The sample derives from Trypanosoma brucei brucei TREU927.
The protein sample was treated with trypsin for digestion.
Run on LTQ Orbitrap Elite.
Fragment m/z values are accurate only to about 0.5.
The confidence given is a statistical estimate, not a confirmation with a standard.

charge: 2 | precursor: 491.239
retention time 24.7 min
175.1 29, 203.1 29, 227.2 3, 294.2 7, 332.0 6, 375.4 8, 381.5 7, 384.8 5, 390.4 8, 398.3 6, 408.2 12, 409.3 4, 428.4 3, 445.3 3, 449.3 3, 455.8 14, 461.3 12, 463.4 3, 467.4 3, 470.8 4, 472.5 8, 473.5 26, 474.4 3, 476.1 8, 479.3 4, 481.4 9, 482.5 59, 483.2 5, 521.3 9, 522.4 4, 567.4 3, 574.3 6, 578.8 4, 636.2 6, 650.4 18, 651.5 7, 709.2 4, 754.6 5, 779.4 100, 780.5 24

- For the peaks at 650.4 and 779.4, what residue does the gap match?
  The residue matching the gap of 129.0 is glutamate (E), residue mass 129.0.

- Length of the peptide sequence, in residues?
  The peptide is 8 residues long.

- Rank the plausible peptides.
  AMEELNFK [firm]

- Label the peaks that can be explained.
  779.4 is y6, 482.5 is precursor-18(2+), 203.1 is b2, 175.1 is a2, 780.5 is y6 M+1, 650.4 is y5, 455.8 is y7(2+), 408.2 is y3, 461.3 is b4, 521.3 is y4, 651.5 is y5 M+1, 294.2 is y2, 332.0 is b3, 574.3 is b5, 409.3 is y3 M+1, 522.4 is y4 M+1

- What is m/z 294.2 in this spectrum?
  m/z 294.2 is identified as y2, representing the last 2 residues (FK), charge 1+.